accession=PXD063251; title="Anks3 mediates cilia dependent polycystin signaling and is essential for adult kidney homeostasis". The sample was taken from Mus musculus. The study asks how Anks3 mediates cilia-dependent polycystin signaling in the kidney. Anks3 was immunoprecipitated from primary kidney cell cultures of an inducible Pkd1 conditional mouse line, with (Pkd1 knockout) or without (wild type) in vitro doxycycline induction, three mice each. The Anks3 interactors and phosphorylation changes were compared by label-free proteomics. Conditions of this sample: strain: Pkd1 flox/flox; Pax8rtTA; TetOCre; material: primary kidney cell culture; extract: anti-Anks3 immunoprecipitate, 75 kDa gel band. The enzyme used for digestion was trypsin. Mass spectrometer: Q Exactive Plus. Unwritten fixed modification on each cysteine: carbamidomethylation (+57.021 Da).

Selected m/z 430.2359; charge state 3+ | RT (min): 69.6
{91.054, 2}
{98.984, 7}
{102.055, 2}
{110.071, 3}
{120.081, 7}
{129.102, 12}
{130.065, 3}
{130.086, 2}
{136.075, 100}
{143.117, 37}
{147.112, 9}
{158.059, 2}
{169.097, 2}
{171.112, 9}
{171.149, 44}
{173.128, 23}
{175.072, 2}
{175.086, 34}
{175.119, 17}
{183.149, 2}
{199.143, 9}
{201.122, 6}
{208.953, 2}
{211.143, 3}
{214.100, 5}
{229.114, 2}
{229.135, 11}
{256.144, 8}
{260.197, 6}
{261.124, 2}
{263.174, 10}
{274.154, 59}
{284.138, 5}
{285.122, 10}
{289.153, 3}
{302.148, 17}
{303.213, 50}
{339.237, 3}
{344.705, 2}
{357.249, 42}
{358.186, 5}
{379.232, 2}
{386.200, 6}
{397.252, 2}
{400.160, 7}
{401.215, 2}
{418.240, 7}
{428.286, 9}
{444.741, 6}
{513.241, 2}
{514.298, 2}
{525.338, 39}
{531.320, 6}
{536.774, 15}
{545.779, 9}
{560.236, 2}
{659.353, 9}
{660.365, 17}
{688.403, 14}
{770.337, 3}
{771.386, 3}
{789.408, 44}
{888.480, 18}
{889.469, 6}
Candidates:
1. VVW[Oxidation]VEEIDKR (low)
2. VVW[Oxidation]VEELDKR (low)
Assignments (first sequence):
m/z 303.213: y2
m/z 171.149: a2
m/z 789.408: y6
m/z 888.480: y7
m/z 660.365: y5
m/z 175.119: y1
m/z 536.774: y8-H2O++
m/z 199.143: b2
m/z 545.779: y8++
m/z 418.240: y3
m/z 531.320: y4
m/z 386.200: y6-H2O++
m/z 444.741: y7++
m/z 514.298: y4-NH3
m/z 401.215: b3
m/z 560.236: int W[Oxidation]VEE
m/z 102.055: imm(E)